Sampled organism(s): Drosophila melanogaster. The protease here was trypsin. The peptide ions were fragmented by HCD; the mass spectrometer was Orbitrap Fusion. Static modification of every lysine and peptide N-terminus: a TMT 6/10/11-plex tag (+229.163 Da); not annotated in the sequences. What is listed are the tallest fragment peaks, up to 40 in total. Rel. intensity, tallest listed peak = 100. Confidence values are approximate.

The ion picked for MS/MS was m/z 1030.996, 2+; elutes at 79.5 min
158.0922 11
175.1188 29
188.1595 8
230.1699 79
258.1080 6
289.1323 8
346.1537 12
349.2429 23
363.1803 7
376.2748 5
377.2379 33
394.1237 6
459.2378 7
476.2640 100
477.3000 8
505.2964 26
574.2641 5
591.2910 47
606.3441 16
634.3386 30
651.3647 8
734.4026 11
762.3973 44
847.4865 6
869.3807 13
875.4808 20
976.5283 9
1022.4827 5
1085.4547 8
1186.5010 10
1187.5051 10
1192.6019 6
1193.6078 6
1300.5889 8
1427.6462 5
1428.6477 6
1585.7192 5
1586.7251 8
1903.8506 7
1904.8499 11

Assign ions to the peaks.
175.1188 = y1 | 363.1803 = y3 | 476.2640 = y4 | 591.2910 = y5 | 869.3807 = y7 | 1085.4547 = y9 | 1186.5010 = y10 | 1427.6462 = y12 | 377.2379 = b1 | 505.2964 = b2 | 634.3386 = b3 | 762.3973 = b4 | 875.4808 = b5 | 976.5283 = b6 | 1192.6019 = b8 | 1585.7192 = b11 | 158.0922 = y1-NH3 | 289.1323 = y2-NH3 | 346.1537 = y3-NH3 | 459.2378 = y4-NH3 | 574.2641 = y5-NH3 | 349.2429 = a1 | 477.3000 = a2 | 606.3441 = a3 | 734.4026 = a4 | 847.4865 = a5 | 1022.4827 = precursor-NH3 2+ | 258.1080 = internal QE | 394.1237 = internal YDD | 230.1699 = whole tag | 1187.5051 = y10 13C | 1193.6078 = b8 13C | 1428.6477 = y12 13C | 1586.7251 = b11 13C

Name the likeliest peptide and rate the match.
- FQEQITSEYDDLGMR, 99%

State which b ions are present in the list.
b1, b2, b3, b4, b5, b6, b8 and b11.

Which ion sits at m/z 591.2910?
m/z 591.2910 is identified as y5, representing the last 5 residues (DLGMR), charge 1+.